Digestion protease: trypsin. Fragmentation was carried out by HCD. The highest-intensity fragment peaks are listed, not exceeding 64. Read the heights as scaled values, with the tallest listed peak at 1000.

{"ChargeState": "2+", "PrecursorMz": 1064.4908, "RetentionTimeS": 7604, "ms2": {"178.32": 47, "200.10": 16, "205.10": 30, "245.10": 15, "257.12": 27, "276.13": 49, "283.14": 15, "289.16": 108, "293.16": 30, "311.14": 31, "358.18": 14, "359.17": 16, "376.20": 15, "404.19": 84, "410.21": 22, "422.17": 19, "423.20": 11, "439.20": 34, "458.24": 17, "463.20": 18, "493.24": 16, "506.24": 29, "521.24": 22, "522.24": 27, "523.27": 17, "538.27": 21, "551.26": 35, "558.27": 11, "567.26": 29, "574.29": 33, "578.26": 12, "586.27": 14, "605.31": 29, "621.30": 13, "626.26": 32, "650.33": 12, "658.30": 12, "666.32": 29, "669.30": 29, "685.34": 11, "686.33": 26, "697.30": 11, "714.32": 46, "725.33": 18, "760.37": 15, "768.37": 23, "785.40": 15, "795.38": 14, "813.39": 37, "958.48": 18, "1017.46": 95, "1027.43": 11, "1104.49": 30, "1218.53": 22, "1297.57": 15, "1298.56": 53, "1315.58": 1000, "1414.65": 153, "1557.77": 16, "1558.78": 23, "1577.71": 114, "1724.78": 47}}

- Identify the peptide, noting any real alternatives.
  FGAQFYVPNSPC[+57.0215]WGLDNR
Posterior probability: 0.99
Runners-up: none in contention

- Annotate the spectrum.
  * 289.16 = y2
* 574.29 = y5
* 760.37 = y6
* 1017.46 = y8
* 1104.49 = y9
* 1218.53 = y10
* 1315.58 = y11
* 658.30 = y11^2+
* 1414.65 = y12
* 1577.71 = y13
* 205.10 = b2
* 276.13 = b3
* 404.19 = b4
* 551.26 = b5
* 714.32 = b6
* 813.39 = b7
* 1724.78 = b15
* 1297.57 = y11-18
* 1298.56 = y11-17
* 697.30 = b6-17
* 795.38 = b7-18
* 376.20 = a4
* 523.27 = a5
* 686.33 = a6
* 785.40 = a7
* 200.10 = int(AQ)
* 257.12 = int(GAQ)
* 283.14 = int(FY-28)
* 311.14 = int(FY)
* 410.21 = int(FYV)
* 439.20 = int(QFY)
* 538.27 = int(QFYV)

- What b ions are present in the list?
  b2, b3, b4, b5, b6, b7 and b15.